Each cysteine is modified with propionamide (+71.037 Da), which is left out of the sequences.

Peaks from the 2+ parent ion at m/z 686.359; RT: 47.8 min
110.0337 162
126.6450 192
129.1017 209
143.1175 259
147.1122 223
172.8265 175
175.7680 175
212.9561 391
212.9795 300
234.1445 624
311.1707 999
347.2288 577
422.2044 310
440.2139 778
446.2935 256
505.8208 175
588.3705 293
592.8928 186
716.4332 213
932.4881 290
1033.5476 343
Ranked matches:
1) (-17.03)-QGGITSEQAAVISK: confident, 99%
Intensity explained: 58%
Cleavages seen: 8 of 13
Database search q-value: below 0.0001
Protein match: COMM domain-containing protein 1 (COMMD1, Q2M2T5)
Location: 82-95
Protein's organism: Bos taurus
Measured neutral mass: 1370.703 Da
Residues the ladder does not order: Q1-I4, S6-E7
Marked peaks:
147.11: y(1)
234.14: y(2)
347.23: y(3)
446.29: y(4)
588.37: y(6)
716.43: y(7)
932.49: y(9)
1033.55: y(10)
440.21: b(5)
129.10: y(1)-H2O
422.20: b(5)-H2O

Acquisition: Source species: Bos taurus. Experimental condition: strain: German Holstein; material: kidney cortex and medulla; medium: total mixed ration, 15% crude protein. enzyme=trypsin. The instrument in this experiment was Q Exactive HF.